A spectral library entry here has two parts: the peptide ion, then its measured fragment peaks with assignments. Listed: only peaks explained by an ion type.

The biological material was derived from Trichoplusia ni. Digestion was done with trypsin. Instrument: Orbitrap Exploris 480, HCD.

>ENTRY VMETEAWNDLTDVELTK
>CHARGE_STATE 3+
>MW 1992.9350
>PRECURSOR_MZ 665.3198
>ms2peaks
129.103, 19 y1-18
130.088, 13 y1-17
147.114, 17 y1
159.093, 73 imm. W
203.123, 68 a2
230.078, 16 internal ND
231.117, 31 b2
248.163, 25 y2
261.091, 20 internal ME
316.153, 16 internal TDV
361.248, 24 y3
445.198, 31 internal DLTD
490.293, 20 y4
589.361, 29 y5
661.291, 17 b6
704.388, 41 y6
805.437, 100 y7
918.525, 16 y8
Confidence: 99%

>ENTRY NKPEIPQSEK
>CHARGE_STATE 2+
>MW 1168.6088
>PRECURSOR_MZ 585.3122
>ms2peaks
129.103, 96 y1-18
147.114, 9 y1
209.093, 55 internal PE-18
225.136, 9 b2-18
226.120, 41 b2-17
227.104, 16 internal PE
243.146, 10 b2
363.189, 6 y3
464.246, 11 y8^2
528.295, 8 y9^2
565.301, 5 b5-17
582.327, 5 b5
588.304, 74 y5
701.390, 15 y6
830.429, 6 y7
927.485, 100 y8
Confidence: 99%